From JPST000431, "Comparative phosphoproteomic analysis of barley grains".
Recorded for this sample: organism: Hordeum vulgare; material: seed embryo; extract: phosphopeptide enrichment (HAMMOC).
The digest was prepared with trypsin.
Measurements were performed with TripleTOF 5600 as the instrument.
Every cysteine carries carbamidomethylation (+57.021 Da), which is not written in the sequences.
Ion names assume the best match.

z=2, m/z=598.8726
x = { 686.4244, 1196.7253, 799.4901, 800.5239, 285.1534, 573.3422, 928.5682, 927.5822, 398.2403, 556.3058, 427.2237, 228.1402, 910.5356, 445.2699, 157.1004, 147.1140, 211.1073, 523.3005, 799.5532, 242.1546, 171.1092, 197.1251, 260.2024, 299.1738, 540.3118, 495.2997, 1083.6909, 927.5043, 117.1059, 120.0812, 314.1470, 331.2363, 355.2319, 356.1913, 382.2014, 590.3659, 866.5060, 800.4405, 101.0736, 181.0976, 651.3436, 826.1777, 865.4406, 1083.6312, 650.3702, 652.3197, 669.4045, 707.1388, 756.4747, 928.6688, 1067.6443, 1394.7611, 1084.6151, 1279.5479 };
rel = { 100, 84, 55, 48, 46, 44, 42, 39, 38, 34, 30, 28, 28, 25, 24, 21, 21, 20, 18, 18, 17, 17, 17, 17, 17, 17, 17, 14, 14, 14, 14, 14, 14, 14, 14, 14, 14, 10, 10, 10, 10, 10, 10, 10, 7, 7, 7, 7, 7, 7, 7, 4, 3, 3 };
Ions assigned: y1 at 147.11; y3 at 331.24; y4 at 445.27; y5 at 573.34; y6 at 686.42; y7 at 799.49; y10 at 1083.63; b4 at 398.24; b8 at 866.51; y5-NH3 at 556.31; y6-NH3 at 669.40; y8-NH3 at 910.54; p-NH3 2+ at 590.37; int GVQ at 285.15; int NAL at 299.17; int QNA at 314.15; int QII at 355.23; int IQN at 356.19
Putative peptide: IGVQIIQNALK (confidence 0.99)
Mods: none; Elemental formula: C54H97N15O15; Mass error: +1.5 ppm; Share of listed intensity explained: 44%; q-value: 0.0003; Residues the ladder does not order: G2-Q4, A9-L10